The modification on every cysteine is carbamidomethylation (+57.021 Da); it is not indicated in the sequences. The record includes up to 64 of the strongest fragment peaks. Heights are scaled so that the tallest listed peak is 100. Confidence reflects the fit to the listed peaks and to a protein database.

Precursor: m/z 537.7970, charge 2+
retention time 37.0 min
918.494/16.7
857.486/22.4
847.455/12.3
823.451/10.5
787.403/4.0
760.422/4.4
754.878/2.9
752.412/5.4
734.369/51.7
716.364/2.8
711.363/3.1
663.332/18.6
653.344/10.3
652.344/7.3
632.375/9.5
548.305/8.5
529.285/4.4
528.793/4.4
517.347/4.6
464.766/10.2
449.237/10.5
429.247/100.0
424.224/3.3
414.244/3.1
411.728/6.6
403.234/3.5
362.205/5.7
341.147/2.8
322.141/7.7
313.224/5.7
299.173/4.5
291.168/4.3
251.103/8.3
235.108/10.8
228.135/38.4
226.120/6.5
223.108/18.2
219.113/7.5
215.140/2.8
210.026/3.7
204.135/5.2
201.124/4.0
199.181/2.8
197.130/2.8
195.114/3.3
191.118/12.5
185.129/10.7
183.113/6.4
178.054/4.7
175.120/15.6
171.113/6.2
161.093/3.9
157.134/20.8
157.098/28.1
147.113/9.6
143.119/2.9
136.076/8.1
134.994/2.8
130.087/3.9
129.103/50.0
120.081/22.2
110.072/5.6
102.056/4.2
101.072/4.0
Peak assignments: y1 +K 147.113; y2 +G 204.135; y4 +GT 362.205; y5 +S 449.237; y6 +V 548.305; y7 +D 663.332; y8 +A 734.369; y9 +I 847.455; y10 +A 918.494; b2 +GV 157.098; b3 +A 228.135; y1-NH3 130.087; y8-H2O 716.364; a2 129.103; precursor-H2O++ 528.793; precursor-NH3++ 529.285
Best hit: GVAIADVSGTGK
Posterior probability: 99%
Mods: none; Bonds covered: 9 of 11; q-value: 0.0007; Order taken from the database: G1-V2, G9-T10

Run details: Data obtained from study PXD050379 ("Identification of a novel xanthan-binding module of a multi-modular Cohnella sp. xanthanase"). Sample: Cohnella sp. Experimental condition: strain: 56 VKM B-36720; genome: JAZDQE000000000; material: culture supernatant (secretome); extract: in-gel tryptic digest. Peptides were generated by digestion with trypsin. Instrument = Q Exactive HF; fragmentation = HCD.